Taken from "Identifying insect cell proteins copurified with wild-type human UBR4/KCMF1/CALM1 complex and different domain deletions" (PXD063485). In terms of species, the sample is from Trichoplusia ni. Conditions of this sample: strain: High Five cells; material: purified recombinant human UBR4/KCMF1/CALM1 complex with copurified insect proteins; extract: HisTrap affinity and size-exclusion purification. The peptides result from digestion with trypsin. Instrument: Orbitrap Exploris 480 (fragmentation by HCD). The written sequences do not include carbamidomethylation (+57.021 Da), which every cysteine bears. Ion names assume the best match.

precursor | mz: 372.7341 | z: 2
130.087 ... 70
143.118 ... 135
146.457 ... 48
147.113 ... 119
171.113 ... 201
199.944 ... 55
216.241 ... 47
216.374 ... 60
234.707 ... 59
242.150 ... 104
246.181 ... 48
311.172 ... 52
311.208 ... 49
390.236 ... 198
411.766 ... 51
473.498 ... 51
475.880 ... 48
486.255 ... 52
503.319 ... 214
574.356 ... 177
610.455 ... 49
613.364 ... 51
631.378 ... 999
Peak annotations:
147.113	y1
246.181	y2
390.236	y4
503.319	y5
574.356	y6
631.378	y7
171.113	b2
242.150	b3
130.087	y1-NH3
613.364	y7-H2O
143.118	a2
Interpretation: LGALGSVK
Match probability: 0.99
Intensity explained: 79%; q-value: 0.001; Source protein: Acetyl-CoA carboxylase isoform X1 (LOC113498903, A0A7E5W2N9); Protein's organism: Trichoplusia ni; Measured neutral mass: 743.454 Da